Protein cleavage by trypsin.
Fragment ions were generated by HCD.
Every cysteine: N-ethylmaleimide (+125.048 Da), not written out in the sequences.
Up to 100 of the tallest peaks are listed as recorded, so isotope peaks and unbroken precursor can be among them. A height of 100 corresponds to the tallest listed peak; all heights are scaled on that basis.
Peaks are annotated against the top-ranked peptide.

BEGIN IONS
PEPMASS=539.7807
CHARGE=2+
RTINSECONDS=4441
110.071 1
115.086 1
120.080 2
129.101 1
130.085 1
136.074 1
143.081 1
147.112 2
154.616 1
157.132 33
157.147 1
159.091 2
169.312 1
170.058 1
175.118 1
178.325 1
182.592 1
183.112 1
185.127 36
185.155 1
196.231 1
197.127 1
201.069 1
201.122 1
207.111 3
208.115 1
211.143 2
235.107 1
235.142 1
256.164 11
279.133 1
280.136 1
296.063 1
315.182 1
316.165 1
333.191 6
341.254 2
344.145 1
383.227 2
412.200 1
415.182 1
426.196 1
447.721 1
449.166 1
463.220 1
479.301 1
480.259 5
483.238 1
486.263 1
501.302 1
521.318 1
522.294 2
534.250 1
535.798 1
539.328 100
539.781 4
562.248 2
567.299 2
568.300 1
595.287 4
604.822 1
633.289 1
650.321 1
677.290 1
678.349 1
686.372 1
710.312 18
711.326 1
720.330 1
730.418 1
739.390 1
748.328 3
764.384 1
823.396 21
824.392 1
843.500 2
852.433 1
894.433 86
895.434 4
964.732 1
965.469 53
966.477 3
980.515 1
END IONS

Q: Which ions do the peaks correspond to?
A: 147.112 = y1 +K, 333.191 = y2 +W, 480.259 = y3 +F, 595.287 = y4 +D, 710.312 = y5 +D, 823.396 = y6 +L, 412.200 = y6++, 894.433 = y7 +A, 447.721 = y7++, 965.469 = y8 +A, 483.238 = y8++, 185.127 = b2 +IA, 256.164 = b3 +A, 129.101 = y1-H2O, 130.085 = y1-NH3, 315.182 = y2-H2O, 316.165 = y2-NH3, 157.132 = a2, 539.781 = precursor++, 115.086 = AA-CO internal, 143.081 = AA internal, 344.145 = LDD internal, 415.182 = ALDD internal, 120.080 = imm. F, 159.091 = imm. W, 824.392 = y6 isotope, 895.434 = y7 isotope, 966.477 = y8 isotope

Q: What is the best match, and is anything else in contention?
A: {"IAALDDFWK": "confident"}